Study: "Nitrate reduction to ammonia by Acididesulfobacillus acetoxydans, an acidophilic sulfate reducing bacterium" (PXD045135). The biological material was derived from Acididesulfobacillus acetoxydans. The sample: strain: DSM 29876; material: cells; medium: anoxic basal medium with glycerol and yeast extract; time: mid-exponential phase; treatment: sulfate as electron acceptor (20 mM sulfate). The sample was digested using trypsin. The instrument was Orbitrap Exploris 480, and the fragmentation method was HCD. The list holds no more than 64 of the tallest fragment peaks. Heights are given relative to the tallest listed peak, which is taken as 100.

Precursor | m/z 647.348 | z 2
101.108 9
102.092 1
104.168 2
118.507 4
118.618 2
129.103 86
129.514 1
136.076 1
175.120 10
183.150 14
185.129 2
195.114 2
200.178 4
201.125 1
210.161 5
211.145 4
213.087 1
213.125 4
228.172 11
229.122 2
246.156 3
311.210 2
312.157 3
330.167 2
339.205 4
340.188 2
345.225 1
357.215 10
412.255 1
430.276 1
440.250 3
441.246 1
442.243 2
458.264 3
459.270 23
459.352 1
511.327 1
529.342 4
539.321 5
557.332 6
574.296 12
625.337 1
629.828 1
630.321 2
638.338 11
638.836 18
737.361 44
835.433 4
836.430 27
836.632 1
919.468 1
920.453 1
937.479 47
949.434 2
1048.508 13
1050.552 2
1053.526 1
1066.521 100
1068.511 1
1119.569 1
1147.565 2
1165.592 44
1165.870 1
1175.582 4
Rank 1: KVETVYDNVAR 0.99
Modified residues: none; Theoretical neutral mass: 1292.6725 Da; Source protein: Leucine dehydrogenase (DEACI_2530, A0A8S0WGR4); Position in protein: 309-319; Protein's organism: Acididesulfobacillus acetoxydans; Order not shown by the fragments: none
Marked peaks: 101.108 = a1; 136.076 = Imm-Y; 175.120 = y1; 200.178 = a2; 201.125 = int TV; 210.161 = b2-18; 211.145 = b2-17; 228.172 = b2; 246.156 = y2; 312.157 = int VET-18; 330.167 = int VET; 339.205 = b3-18; 340.188 = b3-17; 345.225 = y3; 357.215 = b3; 440.250 = b4-18; 442.243 = y4-17; 458.264 = b4; 459.270 = y4; 539.321 = b5-18; 557.332 = b5; 574.296 = y5; 638.338 = p-18(2+); 638.836 = p-17(2+); 737.361 = y6; 836.430 = y7; 919.468 = y8-18; 920.453 = y8-17; 937.479 = y8; 1048.508 = y9-18; 1066.521 = y9; 1119.569 = b10; 1165.592 = y10